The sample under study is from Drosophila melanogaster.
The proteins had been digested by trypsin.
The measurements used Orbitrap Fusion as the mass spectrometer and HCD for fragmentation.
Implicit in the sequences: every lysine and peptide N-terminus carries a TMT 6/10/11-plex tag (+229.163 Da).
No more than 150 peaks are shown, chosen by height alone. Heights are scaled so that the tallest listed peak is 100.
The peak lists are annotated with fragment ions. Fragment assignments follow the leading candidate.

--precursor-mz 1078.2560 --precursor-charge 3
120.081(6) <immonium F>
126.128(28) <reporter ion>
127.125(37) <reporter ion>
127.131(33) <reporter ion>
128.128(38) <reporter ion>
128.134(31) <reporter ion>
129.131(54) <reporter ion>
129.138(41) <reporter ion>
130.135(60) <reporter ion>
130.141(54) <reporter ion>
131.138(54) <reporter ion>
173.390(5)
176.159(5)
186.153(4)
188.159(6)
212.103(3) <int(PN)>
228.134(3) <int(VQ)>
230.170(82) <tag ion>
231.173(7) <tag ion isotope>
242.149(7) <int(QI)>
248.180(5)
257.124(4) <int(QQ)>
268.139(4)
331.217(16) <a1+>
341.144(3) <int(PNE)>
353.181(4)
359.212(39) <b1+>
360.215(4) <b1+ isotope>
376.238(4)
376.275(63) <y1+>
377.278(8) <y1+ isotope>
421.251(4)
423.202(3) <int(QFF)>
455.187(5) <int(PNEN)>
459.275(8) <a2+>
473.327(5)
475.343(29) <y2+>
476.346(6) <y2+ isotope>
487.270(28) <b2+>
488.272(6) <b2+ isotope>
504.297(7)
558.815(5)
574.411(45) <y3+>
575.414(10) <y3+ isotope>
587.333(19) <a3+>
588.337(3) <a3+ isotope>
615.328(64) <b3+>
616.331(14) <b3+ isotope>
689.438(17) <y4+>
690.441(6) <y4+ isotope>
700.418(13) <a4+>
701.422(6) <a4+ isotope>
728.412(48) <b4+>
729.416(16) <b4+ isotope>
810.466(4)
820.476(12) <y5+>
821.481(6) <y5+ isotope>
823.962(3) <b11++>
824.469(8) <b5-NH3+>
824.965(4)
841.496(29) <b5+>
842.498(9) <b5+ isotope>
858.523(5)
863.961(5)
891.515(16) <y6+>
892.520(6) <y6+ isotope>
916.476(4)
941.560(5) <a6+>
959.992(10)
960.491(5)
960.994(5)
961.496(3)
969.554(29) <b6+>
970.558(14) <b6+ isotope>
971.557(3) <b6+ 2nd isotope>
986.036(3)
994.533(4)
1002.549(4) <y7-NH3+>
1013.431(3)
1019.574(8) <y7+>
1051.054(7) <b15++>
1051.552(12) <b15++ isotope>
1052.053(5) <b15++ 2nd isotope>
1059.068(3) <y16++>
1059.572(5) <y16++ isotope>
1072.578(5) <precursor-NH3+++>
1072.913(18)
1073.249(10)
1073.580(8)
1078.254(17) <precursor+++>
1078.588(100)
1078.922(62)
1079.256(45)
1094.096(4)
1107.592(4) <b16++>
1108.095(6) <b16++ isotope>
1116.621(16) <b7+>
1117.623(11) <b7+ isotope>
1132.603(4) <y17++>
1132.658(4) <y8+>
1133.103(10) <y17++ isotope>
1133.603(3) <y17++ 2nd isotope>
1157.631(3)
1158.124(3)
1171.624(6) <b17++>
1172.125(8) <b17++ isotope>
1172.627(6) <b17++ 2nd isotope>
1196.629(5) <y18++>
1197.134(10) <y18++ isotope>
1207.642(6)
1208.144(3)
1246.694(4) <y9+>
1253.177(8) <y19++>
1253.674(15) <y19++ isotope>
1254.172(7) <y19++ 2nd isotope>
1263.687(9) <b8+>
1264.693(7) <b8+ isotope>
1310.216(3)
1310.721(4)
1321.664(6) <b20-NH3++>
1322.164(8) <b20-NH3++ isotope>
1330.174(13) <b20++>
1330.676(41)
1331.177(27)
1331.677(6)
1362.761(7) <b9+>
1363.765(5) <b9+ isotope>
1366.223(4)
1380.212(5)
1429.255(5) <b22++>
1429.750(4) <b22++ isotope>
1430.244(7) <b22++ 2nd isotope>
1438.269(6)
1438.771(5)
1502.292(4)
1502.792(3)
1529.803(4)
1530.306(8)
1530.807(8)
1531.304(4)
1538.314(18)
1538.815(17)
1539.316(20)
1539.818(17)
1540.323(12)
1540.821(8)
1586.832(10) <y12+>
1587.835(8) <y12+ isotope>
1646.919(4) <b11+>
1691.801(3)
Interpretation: EQQILQFFVQRPNENLQAMDVVK (99%)
Mods: only the fixed ones
Chemical formula: C139[13C]8H236N36[15N]2O41S
Monoisotopic mass: 3231.7480 Da
Matched intensity: 71%
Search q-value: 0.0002
Source protein: Beta-lactamase-like protein 2 homolog (CG12375, Q9VLS9)
Protein positions: 220-242